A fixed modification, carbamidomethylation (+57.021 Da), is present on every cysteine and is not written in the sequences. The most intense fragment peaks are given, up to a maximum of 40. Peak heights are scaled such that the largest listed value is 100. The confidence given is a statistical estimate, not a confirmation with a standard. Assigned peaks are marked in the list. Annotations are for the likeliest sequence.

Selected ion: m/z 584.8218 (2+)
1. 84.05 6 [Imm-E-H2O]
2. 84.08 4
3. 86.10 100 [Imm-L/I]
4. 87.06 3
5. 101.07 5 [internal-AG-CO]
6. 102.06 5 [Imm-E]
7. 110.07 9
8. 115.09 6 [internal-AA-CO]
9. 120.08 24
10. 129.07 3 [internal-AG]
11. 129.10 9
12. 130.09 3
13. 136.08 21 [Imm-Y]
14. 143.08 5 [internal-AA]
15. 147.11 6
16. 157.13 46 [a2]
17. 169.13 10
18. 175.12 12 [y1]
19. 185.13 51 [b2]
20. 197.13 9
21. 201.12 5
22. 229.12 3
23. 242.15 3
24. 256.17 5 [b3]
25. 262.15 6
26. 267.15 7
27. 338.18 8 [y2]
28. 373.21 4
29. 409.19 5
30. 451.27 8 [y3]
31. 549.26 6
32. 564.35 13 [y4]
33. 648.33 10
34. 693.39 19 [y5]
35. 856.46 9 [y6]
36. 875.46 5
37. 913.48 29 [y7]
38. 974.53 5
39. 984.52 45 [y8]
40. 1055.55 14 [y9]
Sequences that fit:
1. LAAGYELLYR, high
Mods: none
Elemental formula: C55H85N13O15
Calculated mass: 1167.6288 Da
Error: +0.2 ppm
Share of listed intensity explained: 75%
Bonds covered: 9 of 9
From protein: Intracellular poly(3-hydroxybutyrate) depolymerase (phaZ1, Q0KCI0)
Location: 43-52
Protein's organism: Cupriavidus necator
Precursor neutral mass: 1167.629 Da
Order not fixed by the main ion series: none

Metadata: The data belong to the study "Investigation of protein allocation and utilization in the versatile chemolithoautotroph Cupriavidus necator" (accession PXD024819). In terms of species, the sample is from Cupriavidus necator H16. Sample conditions: strain: H16 (DSM 428); genome: GCA_000009285.2; material: whole cells; setting: chemostat steady state; medium: minimal medium, ammonium limitation (fructose carbon source); dilution rate: 0.25 per hour. Proteins were cut into peptides with trypsin. Peptides were fragmented with HCD and the spectra were recorded on Q Exactive HF.